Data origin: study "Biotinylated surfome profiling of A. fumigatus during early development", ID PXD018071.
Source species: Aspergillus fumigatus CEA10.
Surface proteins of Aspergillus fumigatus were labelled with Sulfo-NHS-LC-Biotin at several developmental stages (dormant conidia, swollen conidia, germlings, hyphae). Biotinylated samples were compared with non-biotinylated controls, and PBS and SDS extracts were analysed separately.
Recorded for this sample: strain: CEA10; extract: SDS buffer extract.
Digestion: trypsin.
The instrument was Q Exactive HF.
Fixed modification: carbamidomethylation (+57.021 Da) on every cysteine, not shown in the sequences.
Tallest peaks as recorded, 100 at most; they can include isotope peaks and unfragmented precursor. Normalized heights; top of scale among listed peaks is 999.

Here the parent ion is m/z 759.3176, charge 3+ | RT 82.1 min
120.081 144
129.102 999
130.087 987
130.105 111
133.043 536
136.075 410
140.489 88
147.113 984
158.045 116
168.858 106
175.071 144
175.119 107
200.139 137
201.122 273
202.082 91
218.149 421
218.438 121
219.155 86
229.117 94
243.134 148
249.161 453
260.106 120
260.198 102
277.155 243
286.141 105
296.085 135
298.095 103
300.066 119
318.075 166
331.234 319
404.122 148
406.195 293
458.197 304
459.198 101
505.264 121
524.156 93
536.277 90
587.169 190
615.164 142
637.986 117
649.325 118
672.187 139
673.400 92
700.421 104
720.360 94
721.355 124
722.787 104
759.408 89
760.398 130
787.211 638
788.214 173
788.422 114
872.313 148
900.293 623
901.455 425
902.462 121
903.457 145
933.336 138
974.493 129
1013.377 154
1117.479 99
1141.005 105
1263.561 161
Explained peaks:
  147.113 y1
  218.149 y2
  331.234 y3
  673.400 y6
  788.422 y7
  903.457 y8
  974.493 y9
  1263.561 y11
  158.045 b1
  318.075 b2
  615.164 b4
  672.187 b5
  787.211 b6
  900.293 b7
  1013.377 b8
  129.102 y1-H2O
  130.087 y1-NH3
  200.139 y2-H2O
  201.122 y2-NH3
  1117.479 y10-NH3
  300.066 b2-H2O
  587.169 a4
  229.117 int(DL)
  243.134 int(LE)
  286.141 int(GDL)
  298.095 int(CH)
  458.197 int(ADDR)
  133.043 Imm-C(cam)
  130.105 y1-H2O M+1
  219.155 y2 M+1
  459.198 int(ADDR) M+1
  788.214 b6 M+1
Best hit: [Formyl]-ECCHGDLLECADDRADLAK - 0.90
Modified residues: formylation on the N-terminus | Precursor error: +0.3 ppm | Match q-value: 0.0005 | Order taken from the database: C3-H4, E9-C10, R14-D16